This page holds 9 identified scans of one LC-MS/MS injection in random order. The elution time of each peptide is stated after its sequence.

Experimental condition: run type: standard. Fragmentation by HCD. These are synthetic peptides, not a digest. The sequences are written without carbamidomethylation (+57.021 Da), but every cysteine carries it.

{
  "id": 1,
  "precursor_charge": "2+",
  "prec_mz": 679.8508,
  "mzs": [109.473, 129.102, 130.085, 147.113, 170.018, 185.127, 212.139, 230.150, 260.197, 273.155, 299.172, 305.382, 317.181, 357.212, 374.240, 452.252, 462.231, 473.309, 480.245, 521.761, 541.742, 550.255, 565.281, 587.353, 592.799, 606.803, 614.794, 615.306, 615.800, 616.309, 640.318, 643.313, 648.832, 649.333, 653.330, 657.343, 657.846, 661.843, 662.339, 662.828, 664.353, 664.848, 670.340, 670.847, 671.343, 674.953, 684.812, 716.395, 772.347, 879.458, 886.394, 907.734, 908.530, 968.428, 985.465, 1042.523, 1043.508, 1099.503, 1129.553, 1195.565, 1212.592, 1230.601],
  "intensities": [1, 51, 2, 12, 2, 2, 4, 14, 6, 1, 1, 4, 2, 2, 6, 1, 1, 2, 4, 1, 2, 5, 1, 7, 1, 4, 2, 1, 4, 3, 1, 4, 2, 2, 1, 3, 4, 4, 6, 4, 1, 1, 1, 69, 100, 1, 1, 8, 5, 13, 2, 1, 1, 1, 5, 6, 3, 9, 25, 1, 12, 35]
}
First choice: KTSYYENVNIK, 0.99
Peaks accounted for: 129.102 (y1-H2O), 130.085 (y1-NH3), 147.113 (y1), 212.139 (b2-H2O), 230.150 (b2), 260.197 (y2), 299.172 (b3-H2O), 317.181 (b3), 357.212 (y3-NH3), 374.240 (y3), 452.252 (a4), 462.231 (b4-H2O), 473.309 (y4), 480.245 (b4), 521.761 (y8^2), 541.742 (b9-NH3^2), 550.255 (b9^2), 565.281 (y9^2), 587.353 (y5), 606.803 (b10^2), 615.800 (y10^2), 643.313 (b5), 670.847 (p-H2O^2), 671.343 (p-NH3^2), 716.395 (y6), 772.347 (b6), 879.458 (y7), 886.394 (b7), 968.428 (b8-NH3), 985.465 (b8), 1042.523 (y8), 1099.503 (b9), 1129.553 (y9), 1195.565 (b10-NH3), 1212.592 (b10), 1230.601 (y10)
Eluted at 24.0 min

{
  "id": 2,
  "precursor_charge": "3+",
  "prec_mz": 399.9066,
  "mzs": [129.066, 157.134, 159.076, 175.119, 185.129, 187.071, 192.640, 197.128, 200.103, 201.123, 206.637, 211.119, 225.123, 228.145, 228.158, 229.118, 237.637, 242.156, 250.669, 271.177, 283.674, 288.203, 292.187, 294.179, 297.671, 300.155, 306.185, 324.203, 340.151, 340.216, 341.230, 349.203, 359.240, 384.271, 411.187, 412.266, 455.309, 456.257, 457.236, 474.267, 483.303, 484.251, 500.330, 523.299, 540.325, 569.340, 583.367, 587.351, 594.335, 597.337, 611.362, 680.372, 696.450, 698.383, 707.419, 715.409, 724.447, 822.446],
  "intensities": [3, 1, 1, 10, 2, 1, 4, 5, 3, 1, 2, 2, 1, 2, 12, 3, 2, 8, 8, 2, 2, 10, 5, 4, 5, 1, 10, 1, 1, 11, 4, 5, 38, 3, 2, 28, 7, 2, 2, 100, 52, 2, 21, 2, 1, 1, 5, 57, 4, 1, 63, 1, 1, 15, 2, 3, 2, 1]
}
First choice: ARLAAQLDALR, 0.99
Peaks accounted for: 157.134 (internal-LA-CO), 159.076 (internal-DA-CO), 175.119 (y1), 185.129 (internal-LA), 187.071 (internal-DA), 200.103 (internal-AQ), 201.123 (internal-LD-CO), 206.637 (b4^2), 211.119 (b2-NH3), 228.145 (b2), 229.118 (internal-LD), 237.637 (y4^2), 242.156 (b5^2), 271.177 (y2-NH3), 288.203 (y2), 294.179 (y5^2), 297.671 (b6-NH3^2), 300.155 (internal-LDA), 306.185 (b6^2), 324.203 (b3-NH3), 341.230 (b3), 349.203 (y6-H2O^2), 359.240 (y3), 384.271 (a4), 412.266 (b4), 455.309 (a5), 456.257 (y4-H2O), 457.236 (y4-NH3), 474.267 (y4), 483.303 (b5), 569.340 (y5-H2O), 583.367 (a6), 587.351 (y5), 594.335 (b6-NH3), 611.362 (b6), 696.450 (a7), 698.383 (y6-NH3), 707.419 (b7-NH3), 715.409 (y6), 724.447 (b7), 822.446 (b8-NH3)
Eluted at 31.8 min

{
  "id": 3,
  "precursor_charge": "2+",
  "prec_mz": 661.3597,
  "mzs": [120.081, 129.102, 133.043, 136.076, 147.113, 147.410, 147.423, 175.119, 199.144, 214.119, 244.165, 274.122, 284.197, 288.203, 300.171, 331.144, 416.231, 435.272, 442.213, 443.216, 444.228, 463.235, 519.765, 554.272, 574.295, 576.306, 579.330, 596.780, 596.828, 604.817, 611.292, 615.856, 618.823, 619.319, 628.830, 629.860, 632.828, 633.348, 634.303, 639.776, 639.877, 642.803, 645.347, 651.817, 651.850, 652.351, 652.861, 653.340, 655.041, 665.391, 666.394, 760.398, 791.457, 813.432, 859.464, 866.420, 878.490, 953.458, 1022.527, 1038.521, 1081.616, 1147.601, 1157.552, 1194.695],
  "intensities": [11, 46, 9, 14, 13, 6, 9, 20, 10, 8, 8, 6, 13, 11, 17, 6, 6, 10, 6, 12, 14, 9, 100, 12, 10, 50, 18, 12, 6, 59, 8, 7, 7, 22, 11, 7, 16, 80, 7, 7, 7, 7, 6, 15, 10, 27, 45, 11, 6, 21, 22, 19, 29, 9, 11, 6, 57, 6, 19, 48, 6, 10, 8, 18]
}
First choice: LGICSMPKFIR, 0.99
Peaks accounted for: 120.081 (imm F), 133.043 (imm C(cam)), 175.119 (y1), 274.122 (internal-IC), 284.197 (b3), 288.203 (y2), 331.144 (internal-GIC), 416.231 (a4), 435.272 (y3), 444.228 (b4), 519.765 (y8^2), 576.306 (y9^2), 604.817 (y10^2), 652.351 (p-H2O^2), 791.457 (y6), 878.490 (y7), 1038.521 (y8), 1147.601 (b10)
Eluted at 40.4 min

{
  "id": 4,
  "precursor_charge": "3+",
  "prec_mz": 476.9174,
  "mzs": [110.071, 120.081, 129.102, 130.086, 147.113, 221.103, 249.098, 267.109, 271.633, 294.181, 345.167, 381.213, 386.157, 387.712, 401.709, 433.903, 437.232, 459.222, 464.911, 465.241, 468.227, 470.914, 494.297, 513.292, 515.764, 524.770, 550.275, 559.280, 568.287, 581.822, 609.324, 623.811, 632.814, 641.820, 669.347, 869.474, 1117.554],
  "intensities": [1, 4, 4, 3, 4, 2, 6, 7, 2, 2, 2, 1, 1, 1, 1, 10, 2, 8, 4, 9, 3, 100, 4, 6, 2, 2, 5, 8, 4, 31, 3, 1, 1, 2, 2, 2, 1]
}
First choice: EHHRFLDLSFK, 0.99
Peaks accounted for: 110.071 (imm H), 120.081 (imm F), 129.102 (y1-H2O), 130.086 (y1-NH3), 147.113 (y1), 249.098 (b2-H2O), 267.109 (b2), 271.633 (b4-H2O^2), 294.181 (y2), 345.167 (b5-H2O^2), 381.213 (y3), 386.157 (b3-H2O), 401.709 (b6-H2O^2), 433.903 (y10^3), 459.222 (b7-H2O^2), 468.227 (b7^2), 470.914 (p-H2O^3), 494.297 (y4), 513.292 (y8^2), 515.764 (b8-H2O^2), 524.770 (b8^2), 559.280 (b9-H2O^2), 568.287 (b9^2), 581.822 (y9^2), 609.324 (y5), 632.814 (b10-H2O^2), 641.820 (b10^2), 869.474 (y7), 1117.554 (b9-H2O)
Eluted at 33.8 min

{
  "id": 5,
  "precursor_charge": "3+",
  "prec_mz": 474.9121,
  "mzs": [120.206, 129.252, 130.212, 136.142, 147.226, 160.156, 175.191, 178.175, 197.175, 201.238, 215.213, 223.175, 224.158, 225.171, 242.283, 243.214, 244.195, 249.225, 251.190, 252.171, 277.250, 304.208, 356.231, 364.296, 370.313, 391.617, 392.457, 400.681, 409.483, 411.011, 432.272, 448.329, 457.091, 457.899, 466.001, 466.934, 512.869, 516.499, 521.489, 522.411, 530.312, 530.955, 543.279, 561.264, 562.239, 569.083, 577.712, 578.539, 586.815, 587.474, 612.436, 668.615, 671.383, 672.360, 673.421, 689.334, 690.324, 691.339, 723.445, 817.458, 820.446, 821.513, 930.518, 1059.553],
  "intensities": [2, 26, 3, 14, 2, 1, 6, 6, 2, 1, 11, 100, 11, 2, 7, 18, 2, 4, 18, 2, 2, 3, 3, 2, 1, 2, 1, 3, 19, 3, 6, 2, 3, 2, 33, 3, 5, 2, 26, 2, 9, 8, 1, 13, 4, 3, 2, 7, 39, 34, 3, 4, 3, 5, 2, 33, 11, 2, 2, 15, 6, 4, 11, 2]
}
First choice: SYLELKQEQER, 0.95
Peaks accounted for: 561.264 (y4), 586.815 (y9^2), 689.334 (y5), 930.518 (y7), 1059.553 (y8)
Eluted at 24.4 min

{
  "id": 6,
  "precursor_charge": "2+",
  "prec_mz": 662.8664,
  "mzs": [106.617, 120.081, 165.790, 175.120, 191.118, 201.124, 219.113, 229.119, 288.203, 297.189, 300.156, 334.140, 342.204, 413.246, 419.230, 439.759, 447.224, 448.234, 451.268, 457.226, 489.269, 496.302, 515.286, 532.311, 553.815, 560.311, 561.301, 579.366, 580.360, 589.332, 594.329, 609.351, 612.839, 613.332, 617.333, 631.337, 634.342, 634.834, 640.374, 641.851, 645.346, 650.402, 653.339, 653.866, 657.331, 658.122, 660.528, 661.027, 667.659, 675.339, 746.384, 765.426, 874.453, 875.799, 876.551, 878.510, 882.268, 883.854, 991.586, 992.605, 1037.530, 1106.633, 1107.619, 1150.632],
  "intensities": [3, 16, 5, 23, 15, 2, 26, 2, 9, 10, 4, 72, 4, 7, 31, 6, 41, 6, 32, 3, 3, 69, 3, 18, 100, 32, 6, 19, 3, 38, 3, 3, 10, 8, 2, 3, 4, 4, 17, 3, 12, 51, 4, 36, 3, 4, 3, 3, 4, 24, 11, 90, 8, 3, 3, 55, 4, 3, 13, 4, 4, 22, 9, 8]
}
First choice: FADLLDAKYLR, 0.99
Peaks accounted for: 120.081 (imm F), 175.120 (y1), 191.118 (a2), 201.124 (internal-DL-CO), 219.113 (b2), 229.119 (internal-DL), 288.203 (y2), 300.156 (internal-ADL), 334.140 (b3), 342.204 (internal-DLL), 419.230 (a4), 439.759 (y7^2), 447.224 (b4), 451.268 (y3), 496.302 (y8^2), 532.311 (a5), 553.815 (y9^2), 560.311 (b5), 579.366 (y4), 589.332 (y10^2), 650.402 (y5), 653.866 (p-H2O^2), 657.331 (b6-H2O), 675.339 (b6), 746.384 (b7), 765.426 (y6), 878.510 (y7), 991.586 (y8), 1037.530 (b9), 1106.633 (y9), 1150.632 (b10)
Eluted at 42.3 min

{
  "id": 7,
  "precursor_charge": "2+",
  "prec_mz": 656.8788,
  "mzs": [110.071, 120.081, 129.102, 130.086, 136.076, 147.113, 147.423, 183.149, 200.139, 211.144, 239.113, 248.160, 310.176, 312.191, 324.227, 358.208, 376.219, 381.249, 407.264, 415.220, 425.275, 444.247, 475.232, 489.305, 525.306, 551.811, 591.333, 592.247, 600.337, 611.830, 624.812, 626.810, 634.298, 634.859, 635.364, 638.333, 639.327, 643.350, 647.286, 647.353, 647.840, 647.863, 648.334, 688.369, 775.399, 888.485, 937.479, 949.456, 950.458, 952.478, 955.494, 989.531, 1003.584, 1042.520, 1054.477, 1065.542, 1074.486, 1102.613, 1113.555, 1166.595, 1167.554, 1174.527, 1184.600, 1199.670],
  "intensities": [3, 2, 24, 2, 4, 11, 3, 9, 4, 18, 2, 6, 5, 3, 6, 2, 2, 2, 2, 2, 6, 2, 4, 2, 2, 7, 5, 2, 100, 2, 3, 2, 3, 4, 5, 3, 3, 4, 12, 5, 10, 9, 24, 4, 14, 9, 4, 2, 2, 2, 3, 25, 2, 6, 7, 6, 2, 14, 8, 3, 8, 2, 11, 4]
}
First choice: IPITISYSKYK, 0.99
Peaks accounted for: 129.102 (y1-H2O), 130.086 (y1-NH3), 136.076 (imm Y), 147.113 (y1), 183.149 (a2), 211.144 (b2), 310.176 (y2), 312.191 (internal-PIT), 324.227 (b3), 407.264 (b4-H2O), 425.275 (b4), 525.306 (y4), 551.811 (y9^2), 591.333 (y10-H2O^2), 600.337 (y10^2), 688.369 (y5), 775.399 (y6), 888.485 (y7), 989.531 (y8), 1003.584 (b9), 1102.613 (y9), 1199.670 (y10)
Eluted at 32.3 min

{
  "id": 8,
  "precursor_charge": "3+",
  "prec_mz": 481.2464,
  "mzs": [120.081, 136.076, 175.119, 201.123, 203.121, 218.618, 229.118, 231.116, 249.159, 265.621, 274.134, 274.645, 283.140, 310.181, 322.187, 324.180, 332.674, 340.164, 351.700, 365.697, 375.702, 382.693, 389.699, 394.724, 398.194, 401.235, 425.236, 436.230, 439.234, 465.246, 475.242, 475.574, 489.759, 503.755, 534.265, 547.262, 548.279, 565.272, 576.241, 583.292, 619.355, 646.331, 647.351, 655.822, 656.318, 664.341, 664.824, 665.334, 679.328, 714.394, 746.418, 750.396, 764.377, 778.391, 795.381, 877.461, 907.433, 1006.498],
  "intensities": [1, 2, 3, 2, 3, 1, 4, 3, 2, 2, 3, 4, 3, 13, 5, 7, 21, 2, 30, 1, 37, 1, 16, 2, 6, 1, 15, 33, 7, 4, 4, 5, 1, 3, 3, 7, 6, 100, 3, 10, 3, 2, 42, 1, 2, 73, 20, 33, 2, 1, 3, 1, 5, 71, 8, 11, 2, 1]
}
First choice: LYRDVMVENFR, 0.99
Peaks accounted for: 120.081 (imm F), 136.076 (imm Y), 175.119 (y1), 201.123 (internal-VE-CO), 203.121 (internal-VM-CO), 218.618 (y3^2), 229.118 (internal-VE), 231.116 (internal-VM), 249.159 (a2), 274.134 (y4-H2O^2), 274.645 (b4^2), 283.140 (y4^2), 322.187 (y2), 324.180 (b5^2), 332.674 (y5^2), 389.699 (b6^2), 398.194 (y6^2), 436.230 (y3), 439.234 (b7^2), 475.242 (p-H2O^3), 475.574 (p-NH3^3), 503.755 (b8^2), 534.265 (internal-YRDV), 547.262 (y4-H2O), 548.279 (b4), 565.272 (y4), 583.292 (y9^2), 619.355 (a5), 646.331 (y5-H2O), 647.351 (b5), 655.822 (y10-H2O^2), 656.318 (y10-H2O^2 isotope), 664.341 (y5), 664.824 (y10^2), 750.396 (a6), 778.391 (b6), 795.381 (y6), 877.461 (b7), 1006.498 (b8)
Eluted at 33.3 min

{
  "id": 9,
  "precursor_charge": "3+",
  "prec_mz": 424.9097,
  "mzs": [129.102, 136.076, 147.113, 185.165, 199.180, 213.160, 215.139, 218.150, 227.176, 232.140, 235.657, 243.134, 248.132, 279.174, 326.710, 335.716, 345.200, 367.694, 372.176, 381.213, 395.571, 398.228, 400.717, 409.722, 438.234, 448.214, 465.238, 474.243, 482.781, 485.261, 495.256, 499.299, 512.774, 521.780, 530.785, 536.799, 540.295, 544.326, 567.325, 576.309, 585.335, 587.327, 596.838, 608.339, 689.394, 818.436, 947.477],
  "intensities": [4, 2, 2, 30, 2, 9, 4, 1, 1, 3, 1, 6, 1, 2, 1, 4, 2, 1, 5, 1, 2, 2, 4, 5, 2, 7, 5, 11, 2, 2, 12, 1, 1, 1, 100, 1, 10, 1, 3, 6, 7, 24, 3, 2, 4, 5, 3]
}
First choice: VILEELKSEGR, 0.99
Peaks accounted for: 185.165 (a2), 199.180 (internal-IL-CO), 213.160 (b2), 215.139 (internal-LE-CO), 227.176 (internal-IL), 232.140 (y2), 243.134 (internal-LE), 345.200 (y6^2), 372.176 (internal-LEE), 400.717 (y7-H2O^2), 409.722 (y7^2), 448.214 (y4), 465.238 (y8-H2O^2), 474.243 (y8^2), 485.261 (internal-ILEE), 521.780 (y9-H2O^2), 530.785 (y9^2), 576.309 (y5), 587.327 (y10^2), 689.394 (y6), 818.436 (y7), 947.477 (y8)
Eluted at 30.2 min